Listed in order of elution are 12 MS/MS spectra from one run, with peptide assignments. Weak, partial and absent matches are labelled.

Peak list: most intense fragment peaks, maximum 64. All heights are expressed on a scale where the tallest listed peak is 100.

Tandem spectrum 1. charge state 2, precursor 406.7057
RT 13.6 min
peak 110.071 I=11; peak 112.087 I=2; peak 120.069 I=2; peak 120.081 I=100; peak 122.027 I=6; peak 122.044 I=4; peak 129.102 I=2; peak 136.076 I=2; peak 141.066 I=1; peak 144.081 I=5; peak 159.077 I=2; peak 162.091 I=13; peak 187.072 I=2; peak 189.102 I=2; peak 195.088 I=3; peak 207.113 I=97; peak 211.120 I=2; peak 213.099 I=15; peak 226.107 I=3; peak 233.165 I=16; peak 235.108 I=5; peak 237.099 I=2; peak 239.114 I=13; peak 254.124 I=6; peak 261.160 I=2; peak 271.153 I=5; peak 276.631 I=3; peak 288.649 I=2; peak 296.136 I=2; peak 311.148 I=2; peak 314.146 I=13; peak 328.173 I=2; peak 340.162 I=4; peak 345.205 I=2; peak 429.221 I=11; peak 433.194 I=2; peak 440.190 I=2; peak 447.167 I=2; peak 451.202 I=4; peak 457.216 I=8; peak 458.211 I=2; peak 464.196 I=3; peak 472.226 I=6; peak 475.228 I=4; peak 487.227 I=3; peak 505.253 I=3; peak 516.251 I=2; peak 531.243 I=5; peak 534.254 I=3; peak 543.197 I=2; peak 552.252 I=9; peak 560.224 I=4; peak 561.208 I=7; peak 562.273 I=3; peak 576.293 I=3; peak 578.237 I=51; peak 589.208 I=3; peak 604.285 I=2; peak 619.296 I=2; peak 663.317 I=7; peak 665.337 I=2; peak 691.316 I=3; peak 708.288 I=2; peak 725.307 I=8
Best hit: FLTHTHG
Estimated confidence: 75%
Alternative assignments: n/a
Fragment annotation: 213.099 is y2, 314.146 is y3, 451.202 is y4, 226.107 is y4++, 552.252 is y5, 276.631 is y5++, 665.337 is y6, 261.160 is b2, 195.088 is y2-H2O, 296.136 is y3-H2O, 433.194 is y4-H2O, 233.165 is a2, 340.162 is int THT, 110.071 is imm(H), 120.081 is imm(F)

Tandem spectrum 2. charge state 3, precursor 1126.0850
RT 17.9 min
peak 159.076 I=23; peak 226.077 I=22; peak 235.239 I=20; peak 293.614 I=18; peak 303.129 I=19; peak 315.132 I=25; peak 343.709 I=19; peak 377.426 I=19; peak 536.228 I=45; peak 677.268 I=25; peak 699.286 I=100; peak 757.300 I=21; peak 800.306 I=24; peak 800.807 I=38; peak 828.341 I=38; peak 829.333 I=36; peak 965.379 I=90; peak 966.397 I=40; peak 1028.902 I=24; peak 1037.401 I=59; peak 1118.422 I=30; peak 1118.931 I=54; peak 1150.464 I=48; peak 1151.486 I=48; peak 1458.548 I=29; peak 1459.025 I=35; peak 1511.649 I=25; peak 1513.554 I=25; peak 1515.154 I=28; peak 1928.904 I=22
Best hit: TGSSQSSC[Carbamidomethyl]C[Carbamidomethyl]GQYGSGGSQSC[Carbamidomethyl]SN[Deamidated]GQHEYGSC[Carbamidomethyl]GR picked at isotope +1
Estimated confidence: 50%
Alternative assignments: TGSSQSSC[Carbamidomethyl]C[Carbamidomethyl]GQYGSGGSQ[Deamidated]SC[Carbamidomethyl]SN[Deamidated]GQHEYGSC[Carbamidomethyl]GR 25%; TGSSQSSC[Carbamidomethyl]C[Carbamidomethyl]GQYGSGGSQSC[Carbamidomethyl]SN[Deamidated]GQ[Deamidated]HEYGSC[Carbamidomethyl]GR 5%
Species: Homo sapiens
Fragment annotation (top candidate): 536.228 is y5, 699.286 is y6, 828.341 is y7, 965.379 is y8, 1150.464 is y10, 800.306 is y14++, 1118.422 is y21++, 159.076 is b2, 1513.554 is y28-NH3++, 315.132 is b4-H2O, 303.129 is int SSQ, 800.807 is y14++ 13C, 1118.931 is y21++ 13C

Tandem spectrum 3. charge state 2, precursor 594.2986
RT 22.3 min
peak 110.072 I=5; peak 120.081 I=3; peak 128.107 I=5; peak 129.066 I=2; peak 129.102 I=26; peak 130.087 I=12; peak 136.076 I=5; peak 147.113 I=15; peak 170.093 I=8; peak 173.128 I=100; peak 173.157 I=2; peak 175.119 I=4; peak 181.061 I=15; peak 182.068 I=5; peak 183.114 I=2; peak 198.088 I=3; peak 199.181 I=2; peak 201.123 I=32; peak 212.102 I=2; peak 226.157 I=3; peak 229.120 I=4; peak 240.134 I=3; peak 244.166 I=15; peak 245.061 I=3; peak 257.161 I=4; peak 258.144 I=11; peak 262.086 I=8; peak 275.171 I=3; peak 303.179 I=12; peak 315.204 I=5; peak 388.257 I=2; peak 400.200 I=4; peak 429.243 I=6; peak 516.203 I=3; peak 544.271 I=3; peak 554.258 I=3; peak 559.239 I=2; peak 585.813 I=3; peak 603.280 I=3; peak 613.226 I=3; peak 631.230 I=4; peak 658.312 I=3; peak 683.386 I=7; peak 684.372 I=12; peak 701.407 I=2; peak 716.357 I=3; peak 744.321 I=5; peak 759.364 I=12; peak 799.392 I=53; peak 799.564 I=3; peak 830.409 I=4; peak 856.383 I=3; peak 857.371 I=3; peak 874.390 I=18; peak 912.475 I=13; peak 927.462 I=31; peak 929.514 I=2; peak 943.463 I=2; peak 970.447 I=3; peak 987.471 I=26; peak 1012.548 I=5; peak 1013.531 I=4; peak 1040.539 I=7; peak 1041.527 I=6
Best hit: TVLDTNDNAPK
Estimated confidence: 99%
Alternative assignments: n/a
Mods: none | Precursor error: -0.3 ppm | Species: Homo sapiens
Fragment annotation: 147.113 is y1, 244.166 is y2, 315.204 is y3, 429.243 is y4, 544.271 is y5, 658.312 is y6, 874.390 is y8, 987.471 is y9, 201.123 is b2, 759.364 is b7, 129.102 is y1-H2O, 130.087 is y1-NH3, 226.157 is y2-H2O, 857.371 is y8-NH3, 970.447 is y9-NH3, 183.114 is b2-H2O, 173.128 is a2, 229.120 is int LD

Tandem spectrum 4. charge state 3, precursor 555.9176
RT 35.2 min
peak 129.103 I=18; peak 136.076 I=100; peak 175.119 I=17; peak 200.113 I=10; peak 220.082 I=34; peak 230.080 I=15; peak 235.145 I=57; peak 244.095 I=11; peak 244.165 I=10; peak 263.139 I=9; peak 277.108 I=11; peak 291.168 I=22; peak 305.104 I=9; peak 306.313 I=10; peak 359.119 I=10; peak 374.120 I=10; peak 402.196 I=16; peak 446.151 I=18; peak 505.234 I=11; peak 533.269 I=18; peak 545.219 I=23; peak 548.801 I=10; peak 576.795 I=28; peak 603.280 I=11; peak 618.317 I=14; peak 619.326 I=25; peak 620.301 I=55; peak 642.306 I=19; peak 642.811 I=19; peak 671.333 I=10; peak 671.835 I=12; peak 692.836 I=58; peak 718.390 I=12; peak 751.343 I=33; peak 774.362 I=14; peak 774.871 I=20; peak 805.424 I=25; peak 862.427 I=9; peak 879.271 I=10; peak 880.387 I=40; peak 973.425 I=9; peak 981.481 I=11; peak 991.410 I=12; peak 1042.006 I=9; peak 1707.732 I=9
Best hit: VSDNELQEMSNQGSK
Estimated confidence: 90%
Alternative assignments: n/a
Mods: none | Precursor error: -0.1 ppm | Species: Homo sapiens
Fragment annotation: 291.168 is y3, 533.269 is y5, 620.301 is y6, 751.343 is y7, 880.387 is y8, 545.219 is b5, 129.103 is y1-H2O, 402.196 is y4-NH3, 603.280 is y6-NH3, 991.410 is y9-NH3, 359.119 is int DNE, 446.151 is int SDNE

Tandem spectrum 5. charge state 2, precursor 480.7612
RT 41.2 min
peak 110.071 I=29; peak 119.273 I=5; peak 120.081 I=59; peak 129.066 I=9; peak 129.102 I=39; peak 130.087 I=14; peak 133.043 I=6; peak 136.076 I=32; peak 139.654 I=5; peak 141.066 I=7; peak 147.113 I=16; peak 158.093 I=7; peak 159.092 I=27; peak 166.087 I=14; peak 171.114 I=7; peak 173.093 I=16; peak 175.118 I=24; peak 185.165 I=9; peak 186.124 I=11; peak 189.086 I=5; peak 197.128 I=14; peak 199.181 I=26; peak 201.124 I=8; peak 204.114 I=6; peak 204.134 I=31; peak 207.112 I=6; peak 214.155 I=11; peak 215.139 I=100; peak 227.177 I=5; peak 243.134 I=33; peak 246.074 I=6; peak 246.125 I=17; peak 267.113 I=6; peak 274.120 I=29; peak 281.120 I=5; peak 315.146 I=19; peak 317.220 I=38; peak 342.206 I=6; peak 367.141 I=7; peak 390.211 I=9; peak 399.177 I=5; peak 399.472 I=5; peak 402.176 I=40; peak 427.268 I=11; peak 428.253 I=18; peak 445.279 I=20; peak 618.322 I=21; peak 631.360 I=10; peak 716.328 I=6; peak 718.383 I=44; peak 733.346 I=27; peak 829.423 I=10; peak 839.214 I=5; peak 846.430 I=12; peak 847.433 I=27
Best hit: LESWQIGK
Estimated confidence: 99%
Alternative assignments: n/a
Mods: none | Precursor error: +0.2 ppm | Species: Homo sapiens
Fragment annotation: 147.113 is y1, 204.134 is y2, 317.220 is y3, 445.279 is y4, 631.360 is y5, 718.383 is y6, 847.433 is y7, 243.134 is b2, 129.102 is y1-H2O, 130.087 is y1-NH3, 186.124 is y2-H2O, 427.268 is y4-H2O, 428.253 is y4-NH3, 829.423 is y7-H2O, 215.139 is a2, 402.176 is int SWQ, 159.092 is imm(W)

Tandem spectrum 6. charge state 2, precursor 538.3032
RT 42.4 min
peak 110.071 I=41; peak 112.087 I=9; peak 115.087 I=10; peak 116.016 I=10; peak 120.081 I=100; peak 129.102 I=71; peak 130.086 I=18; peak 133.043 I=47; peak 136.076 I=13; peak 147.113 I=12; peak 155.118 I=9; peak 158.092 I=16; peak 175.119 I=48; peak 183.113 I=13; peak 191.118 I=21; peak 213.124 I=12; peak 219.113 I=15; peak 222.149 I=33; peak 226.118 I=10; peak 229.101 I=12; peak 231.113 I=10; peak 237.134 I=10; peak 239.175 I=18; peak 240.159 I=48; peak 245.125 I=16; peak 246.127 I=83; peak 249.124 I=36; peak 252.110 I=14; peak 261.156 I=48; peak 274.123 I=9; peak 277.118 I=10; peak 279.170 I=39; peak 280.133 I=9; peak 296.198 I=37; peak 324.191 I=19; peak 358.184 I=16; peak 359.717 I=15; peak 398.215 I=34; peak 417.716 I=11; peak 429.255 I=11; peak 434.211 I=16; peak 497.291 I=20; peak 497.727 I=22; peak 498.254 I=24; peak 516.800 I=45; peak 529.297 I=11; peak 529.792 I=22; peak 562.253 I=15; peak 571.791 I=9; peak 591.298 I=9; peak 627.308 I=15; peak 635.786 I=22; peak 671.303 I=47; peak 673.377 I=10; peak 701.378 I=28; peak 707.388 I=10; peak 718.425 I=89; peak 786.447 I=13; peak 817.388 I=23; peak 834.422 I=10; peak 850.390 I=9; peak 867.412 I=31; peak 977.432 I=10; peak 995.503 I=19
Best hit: unassigned

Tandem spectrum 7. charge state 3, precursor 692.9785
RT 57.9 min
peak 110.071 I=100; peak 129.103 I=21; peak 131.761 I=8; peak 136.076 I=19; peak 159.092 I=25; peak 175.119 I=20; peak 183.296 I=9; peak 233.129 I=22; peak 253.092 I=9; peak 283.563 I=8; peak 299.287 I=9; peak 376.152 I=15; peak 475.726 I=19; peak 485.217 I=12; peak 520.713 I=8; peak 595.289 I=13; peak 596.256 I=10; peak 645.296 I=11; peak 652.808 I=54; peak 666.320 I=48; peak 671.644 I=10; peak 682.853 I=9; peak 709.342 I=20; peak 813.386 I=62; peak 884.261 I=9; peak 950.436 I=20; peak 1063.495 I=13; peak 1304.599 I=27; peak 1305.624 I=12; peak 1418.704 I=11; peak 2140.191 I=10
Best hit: PYDHM[Oxidation]LPGAEHFAEYAGR
Estimated confidence: 90%
Alternative assignments: n/a
Mods: oxidation on M5 | Precursor error: -1.1 ppm | Species: Homo sapiens
Fragment annotation: 175.119 is y1, 595.289 is y5, 666.320 is y6, 813.386 is y7, 950.436 is y8, 475.726 is y8++, 1304.599 is y12, 652.808 is y12++, 709.342 is y13++, 376.152 is b3, 233.129 is a2, 671.644 is parent-CH4SO+++, 253.092 is int DH, 485.217 is int AEHF, 110.071 is imm(H), 136.076 is imm(Y)

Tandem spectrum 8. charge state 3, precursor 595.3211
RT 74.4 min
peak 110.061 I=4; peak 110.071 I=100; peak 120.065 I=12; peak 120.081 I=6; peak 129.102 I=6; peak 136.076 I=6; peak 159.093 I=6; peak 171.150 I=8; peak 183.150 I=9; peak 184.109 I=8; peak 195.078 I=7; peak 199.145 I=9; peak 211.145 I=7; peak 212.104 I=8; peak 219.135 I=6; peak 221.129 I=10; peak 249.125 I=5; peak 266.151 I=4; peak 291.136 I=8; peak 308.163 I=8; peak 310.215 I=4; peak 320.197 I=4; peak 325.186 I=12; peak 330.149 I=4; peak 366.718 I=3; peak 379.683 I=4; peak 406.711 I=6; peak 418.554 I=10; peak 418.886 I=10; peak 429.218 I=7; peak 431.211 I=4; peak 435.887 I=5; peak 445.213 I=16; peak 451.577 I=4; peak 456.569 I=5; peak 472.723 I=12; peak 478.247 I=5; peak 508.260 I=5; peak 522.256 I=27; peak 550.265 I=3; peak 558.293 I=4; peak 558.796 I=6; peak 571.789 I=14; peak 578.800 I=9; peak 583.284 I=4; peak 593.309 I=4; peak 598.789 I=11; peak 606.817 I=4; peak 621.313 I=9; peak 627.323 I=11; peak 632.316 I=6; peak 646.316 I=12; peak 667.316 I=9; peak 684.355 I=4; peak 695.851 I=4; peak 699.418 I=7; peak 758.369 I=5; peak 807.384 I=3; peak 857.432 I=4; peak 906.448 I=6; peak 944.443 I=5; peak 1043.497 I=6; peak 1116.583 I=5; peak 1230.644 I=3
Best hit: NPLVWVHASPEHVVVT
Estimated confidence: 60%
Alternative assignments: n/a
Fragment annotation: 120.065 is y1, 219.135 is y2, 212.104 is b2, 325.186 is b3, 1230.644 is b11, 684.355 is b12++, 578.800 is y11-H2O++, 195.078 is b2-NH3, 308.163 is b3-NH3, 593.309 is b5-NH3, 606.817 is b11-H2O++, 184.109 is a2, 310.215 is int PLV, 110.071 is imm(H), 159.093 is imm(W)

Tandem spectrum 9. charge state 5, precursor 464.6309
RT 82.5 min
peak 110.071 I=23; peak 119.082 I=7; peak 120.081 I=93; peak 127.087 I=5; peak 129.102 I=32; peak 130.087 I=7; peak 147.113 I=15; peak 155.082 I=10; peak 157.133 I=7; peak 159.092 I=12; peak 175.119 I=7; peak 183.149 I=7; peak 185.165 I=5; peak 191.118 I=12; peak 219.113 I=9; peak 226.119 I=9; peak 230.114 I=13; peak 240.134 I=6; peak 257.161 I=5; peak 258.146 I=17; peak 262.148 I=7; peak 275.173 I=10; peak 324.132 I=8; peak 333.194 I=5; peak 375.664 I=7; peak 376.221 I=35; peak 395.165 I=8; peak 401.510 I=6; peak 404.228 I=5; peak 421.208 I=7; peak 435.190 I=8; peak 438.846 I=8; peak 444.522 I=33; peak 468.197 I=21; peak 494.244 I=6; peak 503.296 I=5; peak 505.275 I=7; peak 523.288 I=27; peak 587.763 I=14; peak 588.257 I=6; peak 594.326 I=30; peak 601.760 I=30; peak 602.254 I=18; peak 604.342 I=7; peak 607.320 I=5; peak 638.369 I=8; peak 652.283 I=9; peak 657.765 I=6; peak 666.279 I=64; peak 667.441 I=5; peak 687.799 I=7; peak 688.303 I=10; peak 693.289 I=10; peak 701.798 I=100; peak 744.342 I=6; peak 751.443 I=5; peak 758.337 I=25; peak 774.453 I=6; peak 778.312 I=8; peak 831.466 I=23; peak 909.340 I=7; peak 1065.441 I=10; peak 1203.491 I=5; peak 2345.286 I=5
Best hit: KGDT[Dehydrated]FSC[Carbamidomethyl]MVGHEALPLAFTQK
Estimated confidence: 35%
Alternative assignments: KGDTFS[Dehydrated]C[Carbamidomethyl]MVGHEALPLAFTQK 30%; KGD[Dehydrated]TFSC[Carbamidomethyl]MVGHEALPLAFTQK 20%
Species: Homo sapiens
Fragment annotation (top candidate): 147.113 is y1, 275.173 is y2, 376.221 is y3, 523.288 is y4, 262.148 is y4++, 594.326 is y5, 778.312 is b7, 1065.441 is b10, 601.760 is b11++, 401.510 is b11+++, 666.279 is b12++, 444.522 is b12+++, 701.798 is b13++, 468.197 is b13+++, 758.337 is b14++, 129.102 is y1-H2O, 130.087 is y1-NH3, 257.161 is y2-H2O, 258.146 is y2-NH3, 505.275 is y4-H2O, 657.765 is b12-NH3++, 693.289 is b13-NH3++, 191.118 is int AF-CO, 219.113 is int AF, 230.114 is int TQ, 324.132 is int GHE, 395.165 is int GHEA, 110.071 is imm(H), 120.081 is imm(F)

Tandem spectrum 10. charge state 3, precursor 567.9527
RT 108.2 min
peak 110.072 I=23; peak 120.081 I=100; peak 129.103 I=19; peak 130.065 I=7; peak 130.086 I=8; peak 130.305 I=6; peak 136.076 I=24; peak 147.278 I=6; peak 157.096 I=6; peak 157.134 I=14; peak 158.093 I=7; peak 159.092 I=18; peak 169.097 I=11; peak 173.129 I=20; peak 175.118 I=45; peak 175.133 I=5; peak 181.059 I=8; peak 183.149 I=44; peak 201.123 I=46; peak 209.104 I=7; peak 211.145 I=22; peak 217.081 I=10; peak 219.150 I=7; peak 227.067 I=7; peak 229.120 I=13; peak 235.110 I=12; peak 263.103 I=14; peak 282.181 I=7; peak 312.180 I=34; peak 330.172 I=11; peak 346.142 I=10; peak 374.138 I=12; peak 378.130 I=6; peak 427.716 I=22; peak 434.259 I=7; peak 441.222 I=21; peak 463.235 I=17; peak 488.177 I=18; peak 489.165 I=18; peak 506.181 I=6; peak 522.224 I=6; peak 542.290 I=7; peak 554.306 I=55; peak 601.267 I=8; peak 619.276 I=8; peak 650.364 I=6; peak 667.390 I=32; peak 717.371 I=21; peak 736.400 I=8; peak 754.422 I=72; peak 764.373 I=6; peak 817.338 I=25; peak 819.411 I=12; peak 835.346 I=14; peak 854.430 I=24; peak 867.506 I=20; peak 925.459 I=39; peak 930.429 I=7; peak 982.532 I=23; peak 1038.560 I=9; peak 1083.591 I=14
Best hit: QDFN[Deamidated]ITDISLLEHR
Estimated confidence: 85%
Alternative assignments: Q[Deamidated]DFNITDISLLEHR 15%
Mods: deamidation on N4 | Precursor error: -0.4 ppm | Species: Homo sapiens
Fragment annotation (top candidate): 175.118 is y1, 312.180 is y2, 441.222 is y3, 554.306 is y4, 667.390 is y5, 754.422 is y6, 867.506 is y7, 434.259 is y7++, 982.532 is y8, 1083.591 is y9, 542.290 is y9++, 506.181 is b4, 619.276 is b5, 835.346 is b7, 764.373 is b13++, 158.093 is y1-NH3, 650.364 is y5-NH3, 736.400 is y6-H2O, 227.067 is b2-NH3, 374.138 is b3-NH3, 488.177 is b4-H2O, 489.165 is b4-NH3, 601.267 is b5-H2O, 817.338 is b7-H2O, 930.429 is b8-H2O, 173.129 is int IS-CO, 201.123 is int IS, 217.081 is int TD, 229.120 is int N[Deamidated]I, 235.110 is int DF-CO, 263.103 is int DF, 378.130 is int DFN[Deamidated], 110.072 is imm(H), 120.081 is imm(F)

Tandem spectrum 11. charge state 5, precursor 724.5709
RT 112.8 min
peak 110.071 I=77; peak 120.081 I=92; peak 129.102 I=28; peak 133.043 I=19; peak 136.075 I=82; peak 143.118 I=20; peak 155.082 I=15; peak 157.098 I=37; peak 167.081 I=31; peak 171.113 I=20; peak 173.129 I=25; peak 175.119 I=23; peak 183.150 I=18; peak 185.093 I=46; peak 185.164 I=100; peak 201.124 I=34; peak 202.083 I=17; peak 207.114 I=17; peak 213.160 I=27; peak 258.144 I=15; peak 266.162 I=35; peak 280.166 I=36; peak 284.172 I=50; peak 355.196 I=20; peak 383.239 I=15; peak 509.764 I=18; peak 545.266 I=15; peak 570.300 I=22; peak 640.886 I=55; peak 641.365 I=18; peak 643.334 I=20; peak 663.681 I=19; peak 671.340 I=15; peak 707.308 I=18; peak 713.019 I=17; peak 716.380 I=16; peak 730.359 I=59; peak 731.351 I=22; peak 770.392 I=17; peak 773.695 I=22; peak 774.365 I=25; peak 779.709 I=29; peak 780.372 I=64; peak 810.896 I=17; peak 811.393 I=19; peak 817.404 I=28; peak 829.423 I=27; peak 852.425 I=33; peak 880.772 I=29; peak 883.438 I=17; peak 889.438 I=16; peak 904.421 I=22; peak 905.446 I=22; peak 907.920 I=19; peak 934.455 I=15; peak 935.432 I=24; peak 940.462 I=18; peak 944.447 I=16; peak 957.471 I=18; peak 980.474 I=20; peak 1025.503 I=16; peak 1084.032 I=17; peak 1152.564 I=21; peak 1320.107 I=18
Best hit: VLPSLGISNVFTSHADLSGISN[Deamidated]HSNIQVSEMVHK
Estimated confidence: 45%
Alternative assignments: VLPSLGISNVFTSHADLSGISNHSN[Deamidated]IQVSEMVHK 35%
Fragment annotation (top candidate): 284.172 is y2, 383.239 is y3, 643.334 is y5, 730.359 is y6, 829.423 is y7, 957.471 is y8, 934.455 is y17++, 1084.032 is y20++, 1152.564 is y21++, 1320.107 is y24++, 980.474 is y27+++, 213.160 is b2, 129.102 is y1-H2O, 266.162 is y2-H2O, 940.462 is y8-NH3, 185.164 is a2, 258.144 is int SLG, 355.196 is int PSLG, 110.071 is imm(H), 120.081 is imm(F)

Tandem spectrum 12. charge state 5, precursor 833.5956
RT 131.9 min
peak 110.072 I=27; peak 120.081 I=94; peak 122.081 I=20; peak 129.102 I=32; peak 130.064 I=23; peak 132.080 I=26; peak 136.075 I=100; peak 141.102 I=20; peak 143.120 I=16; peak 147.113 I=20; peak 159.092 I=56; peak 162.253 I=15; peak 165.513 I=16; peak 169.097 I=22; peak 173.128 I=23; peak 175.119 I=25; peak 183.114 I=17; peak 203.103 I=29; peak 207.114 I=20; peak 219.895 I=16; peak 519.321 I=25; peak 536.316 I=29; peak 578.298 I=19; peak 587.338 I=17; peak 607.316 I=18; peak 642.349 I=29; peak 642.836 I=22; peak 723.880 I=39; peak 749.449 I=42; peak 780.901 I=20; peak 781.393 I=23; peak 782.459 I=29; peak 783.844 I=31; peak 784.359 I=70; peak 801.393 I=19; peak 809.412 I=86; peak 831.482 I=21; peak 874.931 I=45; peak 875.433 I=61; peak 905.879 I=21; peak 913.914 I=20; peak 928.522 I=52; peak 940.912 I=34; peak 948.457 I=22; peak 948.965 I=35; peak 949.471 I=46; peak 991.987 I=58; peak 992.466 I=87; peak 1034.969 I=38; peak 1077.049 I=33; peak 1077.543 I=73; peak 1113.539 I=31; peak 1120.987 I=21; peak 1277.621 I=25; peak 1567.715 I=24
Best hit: GWN[Deamidated]FTGAHSGHLWNPM[Oxidation]SIGISFMGNYMDRVPTPQAIR picked at isotope +1
Estimated confidence: 45%
Alternative assignments: GWNFTGAHSGHLWN[Deamidated]PM[Oxidation]SIGISFMGNYMDRVPTPQAIR picked at isotope +1 40%
Species: Homo sapiens
Fragment annotation (top candidate): 175.119 is y1, 782.459 is y7, 519.321 is y9++, 642.349 is y11++, 723.880 is y12++, 780.901 is y13++, 809.412 is y14++, 874.931 is y15++, 948.457 is y16++, 991.987 is y17++, 1077.049 is y19++, 783.844 is b14++, 905.879 is b16++, 940.912 is b17-NH3++, 110.072 is imm(H), 120.081 is imm(F), 136.075 is imm(Y), 159.092 is imm(W), 875.433 is y15++ 13C, 948.965 is y16++ 13C, 949.471 is y16++ 13C2, 1077.543 is y19++ 13C

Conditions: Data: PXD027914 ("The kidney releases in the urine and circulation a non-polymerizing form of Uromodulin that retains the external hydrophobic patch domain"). Sample source (organism): Homo sapiens. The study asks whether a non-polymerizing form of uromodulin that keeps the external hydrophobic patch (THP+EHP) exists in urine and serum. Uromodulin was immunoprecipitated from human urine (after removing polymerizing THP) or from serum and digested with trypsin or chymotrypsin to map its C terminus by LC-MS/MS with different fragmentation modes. Recorded for this sample: material: urine; method: Orbitrap Exploris 480, FAIMS 3 compensation voltages, 180 min gradient. The proteins had been digested by trypsin. Ions fragmented via HCD.